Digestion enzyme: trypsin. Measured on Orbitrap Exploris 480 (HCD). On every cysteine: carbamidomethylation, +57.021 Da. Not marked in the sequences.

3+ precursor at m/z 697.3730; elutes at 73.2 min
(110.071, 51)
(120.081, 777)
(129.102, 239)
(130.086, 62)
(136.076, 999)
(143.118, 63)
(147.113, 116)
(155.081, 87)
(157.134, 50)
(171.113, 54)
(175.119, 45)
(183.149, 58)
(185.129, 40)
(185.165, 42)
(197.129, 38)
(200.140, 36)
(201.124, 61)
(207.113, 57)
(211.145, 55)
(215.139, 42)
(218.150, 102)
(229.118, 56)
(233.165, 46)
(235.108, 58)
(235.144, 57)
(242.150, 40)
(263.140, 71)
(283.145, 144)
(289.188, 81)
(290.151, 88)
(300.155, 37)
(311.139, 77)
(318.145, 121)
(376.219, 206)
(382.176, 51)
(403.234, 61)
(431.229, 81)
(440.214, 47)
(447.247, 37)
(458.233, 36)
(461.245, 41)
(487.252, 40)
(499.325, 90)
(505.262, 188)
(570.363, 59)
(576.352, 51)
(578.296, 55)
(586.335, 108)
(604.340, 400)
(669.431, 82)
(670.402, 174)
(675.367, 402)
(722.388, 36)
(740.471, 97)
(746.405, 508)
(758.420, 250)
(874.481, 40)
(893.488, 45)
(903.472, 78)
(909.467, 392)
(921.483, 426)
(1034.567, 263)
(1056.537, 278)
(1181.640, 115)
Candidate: KNFTIPGYIFYAAVESAAK [99%]
Modified residues: none
Calculated mass: 2089.0884 Da
Precursor mass error: +4.2 ppm
Share of listed intensity explained: 86%
Bonds covered: 12 of 18
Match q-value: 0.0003
Precursor neutral mass: 2089.097 Da
Assignments:
136.076	Imm-Y
120.081	Imm-F
746.405	y8
921.483	b8
675.367	y7
604.340	b5
909.467	y9
1056.537	y10
1034.567	b9
758.420	b7
129.102	y1-H2O
376.219	y4
505.262	y5
283.145	internal FY-CO
318.145	internal PGY
147.113	y1
1181.640	b10
586.335	b5-H2O
218.150	y2
155.081	internal PG
289.188	y3
431.229	internal IPGY
903.472	b8-H2O
311.139	internal FY
143.118	internal AV-CO
130.086	y1-NH3
201.124	y2-NH3
183.149	internal IP-CO
235.108	internal YA
207.113	internal YA-CO
229.118	internal VE
578.296	internal PGYIF
211.145	internal IP
171.113	internal AV
382.176	internal FYA
576.352	a5
893.488	a8
215.139	internal TI
461.245	b8^2
242.150	internal AAV
487.252	y5-H2O
197.129	internal TI-H2O
300.155	internal AVE
200.140	y2-H2O